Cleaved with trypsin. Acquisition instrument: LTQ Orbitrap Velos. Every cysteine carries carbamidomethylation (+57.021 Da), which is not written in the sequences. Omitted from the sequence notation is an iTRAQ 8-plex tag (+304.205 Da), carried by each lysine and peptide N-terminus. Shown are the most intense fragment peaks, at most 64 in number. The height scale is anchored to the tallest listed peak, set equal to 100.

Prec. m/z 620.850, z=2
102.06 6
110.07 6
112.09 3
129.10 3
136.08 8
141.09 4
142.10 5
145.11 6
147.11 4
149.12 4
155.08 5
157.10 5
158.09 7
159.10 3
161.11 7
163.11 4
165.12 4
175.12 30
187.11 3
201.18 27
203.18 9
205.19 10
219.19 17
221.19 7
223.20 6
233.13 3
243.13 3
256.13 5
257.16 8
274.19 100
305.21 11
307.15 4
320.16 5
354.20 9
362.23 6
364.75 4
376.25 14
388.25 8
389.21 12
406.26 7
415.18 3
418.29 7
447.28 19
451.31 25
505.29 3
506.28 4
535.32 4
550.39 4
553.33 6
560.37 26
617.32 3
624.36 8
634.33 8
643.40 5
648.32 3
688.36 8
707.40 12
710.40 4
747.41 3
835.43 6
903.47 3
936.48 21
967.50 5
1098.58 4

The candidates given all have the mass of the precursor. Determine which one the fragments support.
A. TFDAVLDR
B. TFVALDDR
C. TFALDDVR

Choice C, TFALDDVR. Matched ions (b and y): 5 for A, 5 for B and 10 for C.

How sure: 90%
Assignments: 274.19 is y2; 175.12 is y1; 389.21 is y3; 257.16 is y2-NH3; 624.36 is b3; 688.36 is y6; 406.26 is b1; 158.09 is y1-NH3; 553.33 is b2; 835.43 is y7; 967.50 is b6; 535.32 is b2-H2O; 112.09 is R-NH3 immonium; 617.32 is y5